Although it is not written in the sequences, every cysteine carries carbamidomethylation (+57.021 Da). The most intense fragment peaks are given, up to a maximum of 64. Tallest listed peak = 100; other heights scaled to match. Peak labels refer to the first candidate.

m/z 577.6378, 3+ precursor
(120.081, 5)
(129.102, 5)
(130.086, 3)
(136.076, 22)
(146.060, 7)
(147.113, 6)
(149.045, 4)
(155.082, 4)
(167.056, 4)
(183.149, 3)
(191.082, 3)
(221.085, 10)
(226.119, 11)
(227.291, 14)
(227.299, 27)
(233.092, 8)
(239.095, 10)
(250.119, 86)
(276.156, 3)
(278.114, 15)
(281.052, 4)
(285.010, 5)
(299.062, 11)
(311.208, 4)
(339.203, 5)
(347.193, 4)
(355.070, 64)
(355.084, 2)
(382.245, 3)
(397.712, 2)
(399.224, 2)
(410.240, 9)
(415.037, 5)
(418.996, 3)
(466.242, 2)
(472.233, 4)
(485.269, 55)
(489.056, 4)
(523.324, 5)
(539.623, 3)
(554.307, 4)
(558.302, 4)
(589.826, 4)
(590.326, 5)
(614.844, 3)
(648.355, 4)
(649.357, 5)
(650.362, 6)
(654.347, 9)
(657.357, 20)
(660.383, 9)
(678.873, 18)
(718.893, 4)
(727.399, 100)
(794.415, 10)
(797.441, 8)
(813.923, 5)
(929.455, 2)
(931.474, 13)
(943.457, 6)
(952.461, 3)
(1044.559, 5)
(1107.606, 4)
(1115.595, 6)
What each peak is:
147.113 y1 +K
276.156 y2 +E
347.193 y3 +A
657.357 y6 +PNV
794.415 y7 +H
397.712 y7++
931.474 y8 +H
466.242 y8++
1044.559 y9 +I
1115.595 y10 +A
558.302 y10++
614.844 y11++ +I
650.362 y12++ +A
678.873 y13++ +G
727.399 y14++ +P
485.269 y14+++
539.623 y15+++ +Y
278.114 b2 +NY
129.102 y1-H2O
130.086 y1-NH3
718.893 y14-NH3++
250.119 a2
155.082 int PG
226.119 int PGA
339.203 int PGAI
410.240 int PGAIA
523.324 int PGAIAI
136.076 imm Y
Potential peptides:
- NYPGAIAIHHPNVAEK (99%)
Modifications: none
Elemental formula: C78H119N23O22
Mass error: +0.9 ppm
Explained intensity: 61%
Protein match: Protease 1 (P15636)
Protein positions: 345-360
Species: Achromobacter lyticus
Neutral mass: 1729.892 Da
Cleavage: one end was not made by the enzyme
Order not shown by the fragments: P11-V13

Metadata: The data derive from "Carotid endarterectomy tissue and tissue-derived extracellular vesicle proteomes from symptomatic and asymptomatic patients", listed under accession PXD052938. Taxonomy: Homo sapiens. Protease for the digest: trypsin. MS2 spectra: HCD, acquired on Orbitrap Exploris 480.